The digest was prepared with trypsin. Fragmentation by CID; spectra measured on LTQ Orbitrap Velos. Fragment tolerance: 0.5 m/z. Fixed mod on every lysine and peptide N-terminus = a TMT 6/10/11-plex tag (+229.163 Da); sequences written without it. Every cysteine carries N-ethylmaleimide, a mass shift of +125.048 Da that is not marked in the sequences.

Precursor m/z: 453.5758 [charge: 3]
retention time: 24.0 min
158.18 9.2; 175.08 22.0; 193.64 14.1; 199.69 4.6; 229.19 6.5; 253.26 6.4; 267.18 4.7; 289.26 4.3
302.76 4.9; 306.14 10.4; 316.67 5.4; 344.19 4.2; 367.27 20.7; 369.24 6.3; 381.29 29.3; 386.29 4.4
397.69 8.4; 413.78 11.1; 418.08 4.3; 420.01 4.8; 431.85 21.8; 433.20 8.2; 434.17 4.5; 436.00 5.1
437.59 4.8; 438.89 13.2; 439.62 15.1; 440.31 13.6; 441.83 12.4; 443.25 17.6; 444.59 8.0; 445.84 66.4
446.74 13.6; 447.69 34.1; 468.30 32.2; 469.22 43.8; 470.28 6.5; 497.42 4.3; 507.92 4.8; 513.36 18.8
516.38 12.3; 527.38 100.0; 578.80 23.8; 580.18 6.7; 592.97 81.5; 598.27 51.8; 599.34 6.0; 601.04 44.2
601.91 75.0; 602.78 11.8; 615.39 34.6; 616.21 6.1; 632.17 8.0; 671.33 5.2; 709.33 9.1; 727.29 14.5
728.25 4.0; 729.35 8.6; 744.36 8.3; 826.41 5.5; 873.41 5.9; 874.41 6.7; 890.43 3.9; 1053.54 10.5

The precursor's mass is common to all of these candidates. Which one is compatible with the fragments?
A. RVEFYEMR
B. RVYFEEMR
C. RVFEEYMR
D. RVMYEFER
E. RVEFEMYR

C = RVFEEYMR. Matched b and y ions per candidate: 11 for A, 9 for B, 17 for C, 8 for D and 11 for E.

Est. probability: 99%
Peak assignments: 527.38 (b6++) | 592.97 (b7++) | 445.84 (b5++) | 598.27 (y4+) | 469.22 (y3+) | 615.39 (b3-NH3+) | 447.69 (prec-H2O+++) | 468.30 (b2-NH3+) | 381.29 (b4++) | 175.08 (y1+) | 727.29 (y5+) | 193.64 (b1++) | 1053.54 (b6+) | 306.14 (y2+) | 158.18 (y1-NH3+) | 709.33 (y5-H2O+) | 632.17 (b3+) | 874.41 (y6+) | 470.28 (y3+ M+1) | 616.21 (b3-NH3+ M+1) | 599.34 (y4+ M+1) | 873.41 (b5-NH3+) | 316.67 (b3++) | 386.29 (b1+) | 728.25 (y5+ M+1) | 890.43 (b5+)